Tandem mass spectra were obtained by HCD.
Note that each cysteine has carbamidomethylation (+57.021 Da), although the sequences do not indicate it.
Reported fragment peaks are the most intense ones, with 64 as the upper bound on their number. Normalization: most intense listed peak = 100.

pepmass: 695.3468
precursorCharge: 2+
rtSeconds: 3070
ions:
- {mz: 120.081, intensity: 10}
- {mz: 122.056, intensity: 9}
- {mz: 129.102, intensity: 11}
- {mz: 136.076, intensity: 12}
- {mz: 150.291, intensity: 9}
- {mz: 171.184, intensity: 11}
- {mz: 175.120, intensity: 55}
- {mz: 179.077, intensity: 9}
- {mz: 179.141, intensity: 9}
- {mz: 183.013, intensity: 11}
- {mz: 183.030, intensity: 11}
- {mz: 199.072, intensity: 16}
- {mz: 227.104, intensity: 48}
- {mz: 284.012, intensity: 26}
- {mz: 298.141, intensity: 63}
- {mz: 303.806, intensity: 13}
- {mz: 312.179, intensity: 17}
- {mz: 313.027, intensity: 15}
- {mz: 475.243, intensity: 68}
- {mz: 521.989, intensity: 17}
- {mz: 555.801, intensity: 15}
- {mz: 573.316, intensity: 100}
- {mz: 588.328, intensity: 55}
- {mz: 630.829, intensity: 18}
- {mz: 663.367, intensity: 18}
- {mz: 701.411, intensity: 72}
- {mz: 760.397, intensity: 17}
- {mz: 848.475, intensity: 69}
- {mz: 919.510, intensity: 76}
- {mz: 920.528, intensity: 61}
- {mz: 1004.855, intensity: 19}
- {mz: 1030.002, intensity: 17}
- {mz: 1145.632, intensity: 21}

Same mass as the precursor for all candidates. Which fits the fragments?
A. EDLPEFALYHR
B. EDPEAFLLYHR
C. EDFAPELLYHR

B fits best. Ion types: b and y; matched: 7 for A, 10 for B and 8 for C.

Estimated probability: 99%
Annotated peaks: {"175.120": "y(1)", "312.179": "y(2)", "475.243": "y(3)", "588.328": "y(4)", "701.411": "y(5)", "848.475": "y(6)", "919.510": "y(7)", "1145.632": "y(9)", "573.316": "y(9)(2+)", "630.829": "y(10)(2+)", "227.104": "int. PE", "298.141": "int. PEA", "120.081": "immonium F", "136.076": "immonium Y"}